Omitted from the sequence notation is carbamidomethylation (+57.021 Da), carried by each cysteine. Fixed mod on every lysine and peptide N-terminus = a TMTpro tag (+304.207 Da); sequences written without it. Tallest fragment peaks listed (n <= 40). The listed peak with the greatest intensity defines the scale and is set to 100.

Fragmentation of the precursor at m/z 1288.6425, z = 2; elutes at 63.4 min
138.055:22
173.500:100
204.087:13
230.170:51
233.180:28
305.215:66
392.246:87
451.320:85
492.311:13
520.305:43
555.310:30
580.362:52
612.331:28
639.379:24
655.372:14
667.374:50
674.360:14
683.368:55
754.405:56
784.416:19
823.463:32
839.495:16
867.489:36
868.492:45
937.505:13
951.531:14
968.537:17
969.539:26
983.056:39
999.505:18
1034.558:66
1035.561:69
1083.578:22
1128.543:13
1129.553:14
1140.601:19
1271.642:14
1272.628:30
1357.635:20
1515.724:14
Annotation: y1 (451.32) | y2 (580.36) | y4 (823.46) | y5 (937.51) | y6 (1034.56) | b1 (392.25) | b2 (555.31) | b3 (612.33) | b4 (683.37) | b5 (784.42) | b7 (999.51) | b8 (1128.54) | a4 (655.37) | whole tag (305.22) | y6 iso1 (1035.56) | b8 iso1 (1129.55)
Peptide call: SYGATSQENGGWPNGWEK
Estimated confidence: 0.99
Modifications: only the fixed ones | Elemental formula: C102[13C]14H168N26[15N]4O36 | Calculated monoisotopic mass: 2575.2589 Da | Cleavages seen: 12 of 17 | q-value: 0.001 | Neutral mass: 2575.270 Da | Residues whose order the peaks leave open: S6-Q7, N9-W12, G15-W16

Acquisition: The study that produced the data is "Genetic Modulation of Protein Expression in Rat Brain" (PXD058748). The sample is from Rattus norvegicus. Recorded for this sample: material: whole brain. Proteins were digested with trypsin. The spectra come from Orbitrap Fusion, and fragmentation was by HCD.